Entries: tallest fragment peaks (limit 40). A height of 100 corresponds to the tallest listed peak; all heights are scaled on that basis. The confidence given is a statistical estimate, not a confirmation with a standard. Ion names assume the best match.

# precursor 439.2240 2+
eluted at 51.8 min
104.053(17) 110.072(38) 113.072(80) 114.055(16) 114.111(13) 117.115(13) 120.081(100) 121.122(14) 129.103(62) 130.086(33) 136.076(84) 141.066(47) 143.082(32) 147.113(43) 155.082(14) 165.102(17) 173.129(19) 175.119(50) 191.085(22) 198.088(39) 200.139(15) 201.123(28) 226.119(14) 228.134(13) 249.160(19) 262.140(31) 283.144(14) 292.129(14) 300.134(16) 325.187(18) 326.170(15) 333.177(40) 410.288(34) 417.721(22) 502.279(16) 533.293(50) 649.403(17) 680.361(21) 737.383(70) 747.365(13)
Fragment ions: [(147.113, "y1"), (262.140, "y2"), (333.177, "y3"), (533.293, "y5"), (680.361, "y6"), (737.383, "y7"), (141.066, "b1"), (198.088, "b2"), (129.103, "y1-H2O"), (130.086, "y1-NH3"), (113.072, "a1"), (173.129, "internal SI-CO"), (201.123, "internal SI"), (292.129, "internal GFS"), (120.081, "immonium F")]
Top hit: (+43.01)-PGFSIADK (confidence 0.99)
Modifications: carbamylation on the N-terminus; Calculated mass: 876.4341 Da; Matched intensity: 55%; Taxon: Homo sapiens; Measured neutral mass: 876.433 Da; Stretches of unproven order: S4-I5

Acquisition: Sample species: Homo sapiens. The protease here was trypsin. Which fragmentation method? HCD.